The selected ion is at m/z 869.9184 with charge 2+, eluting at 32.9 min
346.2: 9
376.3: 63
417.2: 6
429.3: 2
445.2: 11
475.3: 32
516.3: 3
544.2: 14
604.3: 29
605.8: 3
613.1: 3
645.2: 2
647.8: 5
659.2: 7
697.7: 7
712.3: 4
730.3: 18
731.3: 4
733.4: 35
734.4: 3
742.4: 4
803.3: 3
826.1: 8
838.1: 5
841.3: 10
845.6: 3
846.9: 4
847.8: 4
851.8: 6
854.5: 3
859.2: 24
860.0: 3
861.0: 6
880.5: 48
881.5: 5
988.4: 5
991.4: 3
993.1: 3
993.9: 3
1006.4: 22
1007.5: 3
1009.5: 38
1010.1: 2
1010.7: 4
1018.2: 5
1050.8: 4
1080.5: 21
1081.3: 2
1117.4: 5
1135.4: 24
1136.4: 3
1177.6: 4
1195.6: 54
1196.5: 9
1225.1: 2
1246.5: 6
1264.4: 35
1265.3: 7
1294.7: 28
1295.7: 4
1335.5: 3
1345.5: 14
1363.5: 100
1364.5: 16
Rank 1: DDDVVDAEFEEVK[TMT6plex] (confidence 99%)
Modifications: a TMT 6/10/11-plex tag on K13; Calculated monoisotopic mass: 1737.8148 Da; Error: +4.3 ppm; Intensity explained: 90%; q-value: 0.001; From protein: Chaperone protein DnaK (dnaK, P0A6Z0)
What each peak is: 1363.5 b12; 376.3 y1; 1195.6 y8; 880.5 y5; 1009.5 y6; 733.4 y4; 1264.4 b11; 475.3 y2; 604.3 y3; 1294.7 y9; 859.2 b8; 1135.4 b10; 1006.4 b9; 1080.5 y7; 730.3 b7; 1364.5 b12 iso1; 1345.5 b12-H2O; 544.2 b5; 445.2 b4; 841.3 b8-H2O; 1196.5 y8 iso1; 346.2 b3; 1265.3 b11 iso1; 659.2 b6; 417.2 a4; 1246.5 b11-H2O; 861.0 precursor-H2O²⁺; 647.8 y9²⁺; 881.5 y5 iso1; 1117.4 b10-H2O; 988.4 b9-H2O; 712.3 b7-H2O; 1177.6 y8-H2O; 1295.7 y9 iso1; 731.3 b7 iso1; 991.4 y6-H2O; 734.4 y4 iso1; 1136.4 b10 iso1; 516.3 a5; 1007.5 b9 iso1; 1081.3 y7 iso1

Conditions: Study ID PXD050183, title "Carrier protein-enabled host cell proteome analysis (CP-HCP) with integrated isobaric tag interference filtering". Sample species: Escherichia coli. The sample: strain: DH5-alpha; material: cell lysate digest; medium: LB broth. Proteins were digested with trypsin. Instrument and fragmentation method: Orbitrap Fusion, CID. Fragment m/z values are accurate only to about 0.5.